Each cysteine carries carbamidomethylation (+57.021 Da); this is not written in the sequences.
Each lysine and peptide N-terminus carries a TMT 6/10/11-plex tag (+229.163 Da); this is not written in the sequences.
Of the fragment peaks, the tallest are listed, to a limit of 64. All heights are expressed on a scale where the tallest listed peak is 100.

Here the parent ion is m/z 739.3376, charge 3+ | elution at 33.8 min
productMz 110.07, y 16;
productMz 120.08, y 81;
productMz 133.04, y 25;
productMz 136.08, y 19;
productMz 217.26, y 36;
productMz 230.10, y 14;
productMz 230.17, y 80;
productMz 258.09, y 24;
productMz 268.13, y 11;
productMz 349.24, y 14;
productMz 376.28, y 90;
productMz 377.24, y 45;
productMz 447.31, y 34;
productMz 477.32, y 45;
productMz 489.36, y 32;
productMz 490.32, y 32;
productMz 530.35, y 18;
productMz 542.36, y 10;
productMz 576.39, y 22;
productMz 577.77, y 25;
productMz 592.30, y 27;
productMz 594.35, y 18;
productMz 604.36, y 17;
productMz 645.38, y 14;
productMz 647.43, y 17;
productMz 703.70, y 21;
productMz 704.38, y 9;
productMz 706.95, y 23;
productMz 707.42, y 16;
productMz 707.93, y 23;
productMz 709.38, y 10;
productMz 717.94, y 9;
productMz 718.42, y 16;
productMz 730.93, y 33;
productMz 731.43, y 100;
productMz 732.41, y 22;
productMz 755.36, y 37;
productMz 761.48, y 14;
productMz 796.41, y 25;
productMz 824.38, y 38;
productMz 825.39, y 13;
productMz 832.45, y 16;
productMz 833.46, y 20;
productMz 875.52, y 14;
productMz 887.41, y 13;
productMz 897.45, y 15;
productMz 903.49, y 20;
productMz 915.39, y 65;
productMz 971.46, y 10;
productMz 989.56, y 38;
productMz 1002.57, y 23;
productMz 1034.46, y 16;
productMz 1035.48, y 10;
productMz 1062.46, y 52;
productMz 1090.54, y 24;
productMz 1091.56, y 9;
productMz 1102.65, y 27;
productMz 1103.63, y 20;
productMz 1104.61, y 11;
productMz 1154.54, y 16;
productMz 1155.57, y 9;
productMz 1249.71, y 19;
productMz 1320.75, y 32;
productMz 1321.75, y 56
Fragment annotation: 376.28 = y1; 447.31 = y2; 594.35 = y3; 796.41 = y5; 897.45 = y6; 1154.54 = y8; 577.77 = y8²⁺; 592.30 = b3; 755.36 = b4; 915.39 = b5; 1062.46 = b6; 530.35 = y3-CH4SO; 645.38 = y4-CH4SO; 732.41 = y5-CH4SO; 833.46 = y6-CH4SO; 1090.54 = y8-CH4SO; 120.08 = imm. F; 133.04 = imm. C(cam); 136.08 = imm. Y; 230.17 = tag ion
Interpretation: CTTYCFPCTSDM(+15.99)AK
Probability: 0.99
Runners-up: n/a
Molecular formula: C87[13C]8H148N20[15N]2O30S4
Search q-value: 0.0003
Residues the ladder does not order: C1-T3, P7-C8, S10-D11
Further peaks fit a co-eluting peptide: FINNNAVTK, charge 2, m/z 739.94; its peaks: 477.32 = y2; 490.32 = b2; 576.39 = y3; 604.36 = b3; 647.43 = y4; 832.45 = b5; 875.52 = y6; 903.49 = b6; 989.56 = y7; 1102.65 = y8

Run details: The sample comes from Rattus norvegicus. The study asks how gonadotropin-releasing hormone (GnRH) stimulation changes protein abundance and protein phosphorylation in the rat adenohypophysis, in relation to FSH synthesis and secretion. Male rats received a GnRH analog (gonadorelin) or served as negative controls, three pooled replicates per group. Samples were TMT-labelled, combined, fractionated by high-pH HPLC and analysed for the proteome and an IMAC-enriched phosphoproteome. Sample conditions: material: adenohypophysis; multiplexed conditions: negative control and GnRH (gonadorelin) treated. Proteins were proteolysed with trypsin. Measured on Q Exactive HF (HCD).